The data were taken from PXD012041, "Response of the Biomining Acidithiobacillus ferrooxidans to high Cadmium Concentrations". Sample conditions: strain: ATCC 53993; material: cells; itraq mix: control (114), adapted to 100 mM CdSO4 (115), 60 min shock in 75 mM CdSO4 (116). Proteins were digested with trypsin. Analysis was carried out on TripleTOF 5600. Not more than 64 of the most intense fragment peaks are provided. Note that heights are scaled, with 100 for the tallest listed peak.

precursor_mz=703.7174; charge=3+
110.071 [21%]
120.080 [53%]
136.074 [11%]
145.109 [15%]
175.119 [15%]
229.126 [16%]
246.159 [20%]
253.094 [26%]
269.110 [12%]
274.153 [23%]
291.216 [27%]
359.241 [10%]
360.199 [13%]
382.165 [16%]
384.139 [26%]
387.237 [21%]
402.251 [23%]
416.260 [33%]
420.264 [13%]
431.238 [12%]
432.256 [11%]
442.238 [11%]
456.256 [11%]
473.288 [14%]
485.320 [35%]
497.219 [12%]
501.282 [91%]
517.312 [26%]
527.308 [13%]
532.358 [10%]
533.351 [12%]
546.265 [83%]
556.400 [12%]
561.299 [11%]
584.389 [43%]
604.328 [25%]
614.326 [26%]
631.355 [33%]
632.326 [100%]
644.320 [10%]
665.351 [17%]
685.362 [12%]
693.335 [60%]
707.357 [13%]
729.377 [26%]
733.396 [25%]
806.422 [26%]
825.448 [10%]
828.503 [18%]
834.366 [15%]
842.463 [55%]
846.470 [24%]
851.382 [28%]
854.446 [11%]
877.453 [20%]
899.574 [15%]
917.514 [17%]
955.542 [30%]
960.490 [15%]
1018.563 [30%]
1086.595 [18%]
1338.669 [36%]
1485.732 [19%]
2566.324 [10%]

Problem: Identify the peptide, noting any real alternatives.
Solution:
1) [+144.1021]-GSAADFLATLTALTAESVAR	0.99

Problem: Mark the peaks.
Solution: 175.12 [y1] | 246.16 [y2] | 432.26 [y4] | 561.30 [y5] | 632.33 [y6] | 733.40 [y7] | 846.47 [y8] | 917.51 [y9] | 1018.56 [y10] | 360.20 [b3] | 431.24 [b4] | 546.27 [b5] | 693.34 [b6] | 806.42 [b7] | 877.45 [b8] | 229.13 [y2-NH3] | 614.33 [y6-H2O] | 960.49 [b9-H2O] | 120.08 [immonium F] | 145.11 [tag ion]
Further peaks fit a co-eluting peptide: [+144.1021]-ELNMPIIMHDFLTGGFC[+45.9877]ANTGLAR, charge 4, m/z 703.60; its peaks: 359.24 [y3] | 387.24 [b2] | 416.26 [y4] | 501.28 [b3] | 517.31 [y5] | 631.36 [y6] | 729.38 [b5] | 842.46 [b6] | 955.54 [b7] | 1338.67 [b10] | 1485.73 [b11]